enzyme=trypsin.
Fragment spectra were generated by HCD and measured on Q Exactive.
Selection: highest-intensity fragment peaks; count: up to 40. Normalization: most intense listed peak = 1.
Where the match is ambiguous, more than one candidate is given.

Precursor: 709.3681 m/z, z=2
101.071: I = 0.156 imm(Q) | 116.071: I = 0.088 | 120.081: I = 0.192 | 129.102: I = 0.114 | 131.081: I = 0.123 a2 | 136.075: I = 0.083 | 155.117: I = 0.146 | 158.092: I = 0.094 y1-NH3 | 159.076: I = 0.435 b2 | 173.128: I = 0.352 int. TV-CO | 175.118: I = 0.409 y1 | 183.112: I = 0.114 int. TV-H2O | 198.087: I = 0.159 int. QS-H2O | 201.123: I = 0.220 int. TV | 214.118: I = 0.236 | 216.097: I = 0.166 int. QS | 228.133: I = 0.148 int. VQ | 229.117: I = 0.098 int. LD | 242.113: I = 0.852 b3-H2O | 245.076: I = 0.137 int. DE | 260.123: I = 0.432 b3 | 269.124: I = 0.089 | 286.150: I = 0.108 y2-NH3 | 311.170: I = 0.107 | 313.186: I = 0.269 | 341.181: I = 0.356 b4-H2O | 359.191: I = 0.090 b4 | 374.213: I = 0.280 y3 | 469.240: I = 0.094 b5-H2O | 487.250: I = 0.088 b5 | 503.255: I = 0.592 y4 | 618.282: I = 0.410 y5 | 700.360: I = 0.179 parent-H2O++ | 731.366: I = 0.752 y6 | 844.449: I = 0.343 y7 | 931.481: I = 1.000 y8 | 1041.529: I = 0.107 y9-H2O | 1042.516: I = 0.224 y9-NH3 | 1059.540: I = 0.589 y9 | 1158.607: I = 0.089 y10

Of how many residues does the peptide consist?
13 residues long.

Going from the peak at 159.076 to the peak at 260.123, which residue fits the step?
Delta = 101.047; match: threonine (T) (residue mass 101.048).

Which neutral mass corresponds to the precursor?
From (m/z − 1.00728) × 2 we get 1416.722 Da.

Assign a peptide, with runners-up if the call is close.
TGTVQSILDEAQR (confident, 99%)

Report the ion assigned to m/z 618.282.
Identity of m/z 618.282: y5 - the last 5 residues (DEAQR), charge 1+.

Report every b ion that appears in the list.
b2, b3, b4 and b5.

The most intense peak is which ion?
That peak, m/z 931.481, is y8: the last 8 residues (SILDEAQR), charge 1+.